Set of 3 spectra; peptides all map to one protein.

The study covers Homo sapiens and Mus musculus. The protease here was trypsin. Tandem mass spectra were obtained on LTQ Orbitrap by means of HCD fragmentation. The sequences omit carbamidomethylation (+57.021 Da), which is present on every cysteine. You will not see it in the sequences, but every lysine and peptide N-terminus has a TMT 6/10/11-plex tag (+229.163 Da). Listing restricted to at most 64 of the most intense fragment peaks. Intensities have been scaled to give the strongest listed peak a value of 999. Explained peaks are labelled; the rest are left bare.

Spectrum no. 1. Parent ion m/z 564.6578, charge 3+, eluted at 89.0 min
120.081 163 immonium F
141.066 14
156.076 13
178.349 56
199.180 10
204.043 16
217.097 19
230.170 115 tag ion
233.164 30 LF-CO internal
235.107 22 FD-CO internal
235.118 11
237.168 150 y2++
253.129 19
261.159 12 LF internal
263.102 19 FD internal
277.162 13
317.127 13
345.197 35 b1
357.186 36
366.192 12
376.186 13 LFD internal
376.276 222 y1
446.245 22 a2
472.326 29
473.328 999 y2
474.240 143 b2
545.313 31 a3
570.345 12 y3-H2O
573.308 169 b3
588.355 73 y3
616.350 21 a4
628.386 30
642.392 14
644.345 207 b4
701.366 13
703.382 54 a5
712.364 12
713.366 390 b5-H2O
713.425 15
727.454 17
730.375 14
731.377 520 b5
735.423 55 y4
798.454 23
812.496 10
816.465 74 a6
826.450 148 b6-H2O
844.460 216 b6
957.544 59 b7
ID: DEVASLLFDPK, 99%

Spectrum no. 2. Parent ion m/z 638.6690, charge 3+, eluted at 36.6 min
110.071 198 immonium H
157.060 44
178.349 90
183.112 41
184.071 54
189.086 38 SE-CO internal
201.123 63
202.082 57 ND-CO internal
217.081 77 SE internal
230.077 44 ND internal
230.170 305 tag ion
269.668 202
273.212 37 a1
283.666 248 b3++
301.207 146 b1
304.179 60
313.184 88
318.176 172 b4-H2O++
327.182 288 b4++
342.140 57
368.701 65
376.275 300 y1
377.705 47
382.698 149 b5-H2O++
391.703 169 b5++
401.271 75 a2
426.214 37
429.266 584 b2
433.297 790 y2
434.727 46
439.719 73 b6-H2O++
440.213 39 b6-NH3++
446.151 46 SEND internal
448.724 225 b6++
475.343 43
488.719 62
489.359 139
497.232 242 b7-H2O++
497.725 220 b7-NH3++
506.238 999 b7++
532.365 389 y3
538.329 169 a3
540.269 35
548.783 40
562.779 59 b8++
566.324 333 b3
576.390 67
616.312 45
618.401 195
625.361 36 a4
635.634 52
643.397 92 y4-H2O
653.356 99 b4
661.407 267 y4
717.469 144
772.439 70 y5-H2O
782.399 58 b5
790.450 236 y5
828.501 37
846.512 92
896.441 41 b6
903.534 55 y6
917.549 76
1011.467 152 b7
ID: AQHSENDLEEVGK, 99%

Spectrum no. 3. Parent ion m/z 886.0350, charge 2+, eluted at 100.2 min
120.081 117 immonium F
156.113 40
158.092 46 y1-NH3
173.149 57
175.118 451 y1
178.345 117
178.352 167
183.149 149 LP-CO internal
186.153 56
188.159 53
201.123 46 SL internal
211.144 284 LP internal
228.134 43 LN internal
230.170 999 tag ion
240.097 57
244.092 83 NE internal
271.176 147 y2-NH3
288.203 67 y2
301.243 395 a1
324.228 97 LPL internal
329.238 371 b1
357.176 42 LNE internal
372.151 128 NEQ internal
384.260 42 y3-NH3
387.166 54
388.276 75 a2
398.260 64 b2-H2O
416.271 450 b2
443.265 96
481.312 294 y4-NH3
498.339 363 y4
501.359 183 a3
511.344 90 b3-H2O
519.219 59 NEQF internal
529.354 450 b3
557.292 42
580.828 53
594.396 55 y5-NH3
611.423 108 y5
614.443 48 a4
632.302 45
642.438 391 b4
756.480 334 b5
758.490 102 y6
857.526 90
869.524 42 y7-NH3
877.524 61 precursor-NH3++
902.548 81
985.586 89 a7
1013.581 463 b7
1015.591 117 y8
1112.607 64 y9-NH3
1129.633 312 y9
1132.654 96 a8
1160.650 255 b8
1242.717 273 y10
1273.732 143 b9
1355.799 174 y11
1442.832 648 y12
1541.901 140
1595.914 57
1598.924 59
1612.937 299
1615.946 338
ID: VSLLNEQFLPLIR, 99%

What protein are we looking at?
HEAT repeat-containing protein 1 (HEATR1, Q9H583, Homo sapiens).